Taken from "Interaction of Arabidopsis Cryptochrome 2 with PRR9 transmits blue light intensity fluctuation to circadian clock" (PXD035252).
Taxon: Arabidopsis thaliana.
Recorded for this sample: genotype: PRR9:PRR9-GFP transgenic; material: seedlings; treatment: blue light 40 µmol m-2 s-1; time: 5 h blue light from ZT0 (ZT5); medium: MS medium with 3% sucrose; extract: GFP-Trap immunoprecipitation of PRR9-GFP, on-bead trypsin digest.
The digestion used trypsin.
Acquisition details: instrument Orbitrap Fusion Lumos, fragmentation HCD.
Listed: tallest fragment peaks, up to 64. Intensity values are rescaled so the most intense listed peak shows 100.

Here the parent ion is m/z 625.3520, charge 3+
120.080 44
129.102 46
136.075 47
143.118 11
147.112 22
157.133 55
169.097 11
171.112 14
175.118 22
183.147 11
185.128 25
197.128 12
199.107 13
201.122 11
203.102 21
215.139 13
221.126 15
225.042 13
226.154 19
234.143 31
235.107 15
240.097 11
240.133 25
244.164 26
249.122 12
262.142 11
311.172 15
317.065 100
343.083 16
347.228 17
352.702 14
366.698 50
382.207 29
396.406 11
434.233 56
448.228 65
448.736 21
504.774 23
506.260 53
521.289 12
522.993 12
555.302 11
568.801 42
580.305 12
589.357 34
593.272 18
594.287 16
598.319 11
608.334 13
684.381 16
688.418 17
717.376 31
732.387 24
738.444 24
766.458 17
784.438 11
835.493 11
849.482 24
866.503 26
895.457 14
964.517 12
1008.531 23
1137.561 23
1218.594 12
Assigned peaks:
y1 +K 147.112
y2 +P 244.164
y7 738.444
y8 +Q 866.503
b4 521.289
b6 +PN 732.387
b6++ 366.698
b7 +Y 895.457
b7++ 448.228
b8 +L 1008.531
b8++ 504.774
b9++ +Q 568.801
y1-H2O 129.102
y2-H2O 226.154
y6-NH3 608.334
y8-NH3 849.482
internal PVN 311.172
internal LGPN 382.207
immonium Y 136.075
Sequence: H(cam)RLGPNYLQLPVNAPK (0.30) / (cam)-HRLGPNYLQLPVNAPK (0.05) / none of these (0.65)
The doubt is over which residue is modified.
Precursor neutral mass: 1873.034 Da